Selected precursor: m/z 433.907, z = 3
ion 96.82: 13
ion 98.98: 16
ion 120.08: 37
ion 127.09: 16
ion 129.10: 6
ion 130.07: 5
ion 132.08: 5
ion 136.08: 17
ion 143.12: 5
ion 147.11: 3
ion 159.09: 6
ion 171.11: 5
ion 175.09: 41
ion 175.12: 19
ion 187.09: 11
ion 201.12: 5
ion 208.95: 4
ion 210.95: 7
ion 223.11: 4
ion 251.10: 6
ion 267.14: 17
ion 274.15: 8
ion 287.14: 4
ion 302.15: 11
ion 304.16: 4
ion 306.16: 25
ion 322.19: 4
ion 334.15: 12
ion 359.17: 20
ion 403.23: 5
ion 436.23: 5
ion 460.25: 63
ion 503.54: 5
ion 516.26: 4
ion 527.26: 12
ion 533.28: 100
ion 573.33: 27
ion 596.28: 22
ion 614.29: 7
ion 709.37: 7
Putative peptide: (+57.02)-PFGPASLLGVER (favoured)
Neutral mass: 1298.699 Da
What each peak is: 120.08 [imm. F], 127.09 [a(1)], 143.12 [internal LG-CO], 171.11 [internal LG], 175.12 [y(1)], 201.12 [internal SL], 274.15 [a(2)], 287.14 [y(2)-NH3], 302.15 [b(2)], 304.16 [y(2)], 359.17 [b(3)], 403.23 [y(3)], 460.25 [y(4)], 527.26 [b(5)], 573.33 [y(5)], 596.28 [b(6)-H2O], 614.29 [b(6)], 709.37 [b(7)-H2O]

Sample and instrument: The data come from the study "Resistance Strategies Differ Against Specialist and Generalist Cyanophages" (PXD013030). Conditions of this sample: organism: Synechococcus; treatment: cyanophage infection. Digested with trypsin. These are HCD spectra acquired on Q Exactive.